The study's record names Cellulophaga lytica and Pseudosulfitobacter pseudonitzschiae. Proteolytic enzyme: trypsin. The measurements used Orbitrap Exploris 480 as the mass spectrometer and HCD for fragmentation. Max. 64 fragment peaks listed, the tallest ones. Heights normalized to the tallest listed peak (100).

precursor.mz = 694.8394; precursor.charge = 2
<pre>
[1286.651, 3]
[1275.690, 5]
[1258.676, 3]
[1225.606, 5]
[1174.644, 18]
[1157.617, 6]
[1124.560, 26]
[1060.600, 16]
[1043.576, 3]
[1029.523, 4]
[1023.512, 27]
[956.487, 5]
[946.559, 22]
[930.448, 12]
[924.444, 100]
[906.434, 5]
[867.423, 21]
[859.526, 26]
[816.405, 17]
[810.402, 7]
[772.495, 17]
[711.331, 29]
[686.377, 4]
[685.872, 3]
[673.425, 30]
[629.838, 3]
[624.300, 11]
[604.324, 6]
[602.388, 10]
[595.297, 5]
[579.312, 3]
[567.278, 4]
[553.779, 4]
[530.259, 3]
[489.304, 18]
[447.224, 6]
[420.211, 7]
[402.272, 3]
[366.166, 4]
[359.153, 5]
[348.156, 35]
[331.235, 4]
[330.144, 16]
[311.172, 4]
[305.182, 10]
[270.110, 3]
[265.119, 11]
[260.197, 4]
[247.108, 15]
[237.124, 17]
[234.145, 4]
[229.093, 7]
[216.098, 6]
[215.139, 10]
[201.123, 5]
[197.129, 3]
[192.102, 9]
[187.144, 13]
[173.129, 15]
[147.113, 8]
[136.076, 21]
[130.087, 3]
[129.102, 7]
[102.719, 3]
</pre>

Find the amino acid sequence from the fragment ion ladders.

The precursor at m/z 694.8394 with charge 2+ has a neutral mass of 1387.664 Da.

y series, read from the C-terminus, starting from water plus a proton (19.018):
y1 147.113: +128.095 = K
y3 305.182: +158.069 = possibly A + S, or G + T
y4 420.211: +115.029 = D
y5 567.278: +147.067 = F
y6 624.300: +57.022 = G
y7 711.331: +87.031 = S
y8 810.402: +99.071 = V
y9 867.423: +57.021 = G
y10 924.444: +57.021 = G
y11 1023.512: +99.068 = V
y12 1124.560: +101.048 = T
y13 1225.606: +101.046 = T
From the final y ion to the whole peptide (MH+): 163.07 = Y

From the N-terminus, the b series, with one proton (1.007) as its origin:
b2 265.119: +264.112 = possibly T + Y
b3 366.166: +101.047 = T

Sequence with mass gaps: YTTVGGVSGFD[gap 158.069]K.

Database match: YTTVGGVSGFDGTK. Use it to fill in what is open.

Gap 158.069 -> GT (158.069)
Total: 1387.662 Da calculated, 1387.664 Da from the precursor.

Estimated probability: 99%
Peaks accounted for:
129.102  y1-H2O
130.087  y1-NH3
136.076  imm. Y
147.113  y1
173.129  internal-TV-CO
201.123  internal-TV
237.124  a2
247.108  b2-H2O
265.119  b2
305.182  y3
348.156  b3-H2O
366.166  b3
420.211  y4
447.224  b4-H2O
553.779  y12-H2O++
567.278  y5
624.300  y6
711.331  y7
810.402  y8
867.423  y9
906.434  y10-H2O
924.444  y10
1023.512  y11
1124.560  y12
1225.606  y13
Further peaks fit a co-eluting peptide: ITNNSSVAISAAIK [z=2] - b2 215.139, y2 260.197, y3 331.235, y4 402.272, y5 489.304, b5 530.259, y6 602.388, y7 673.425, y8 772.495, y9 859.526, y10 946.559, y11 1060.600, y12 1174.644, y13 1275.690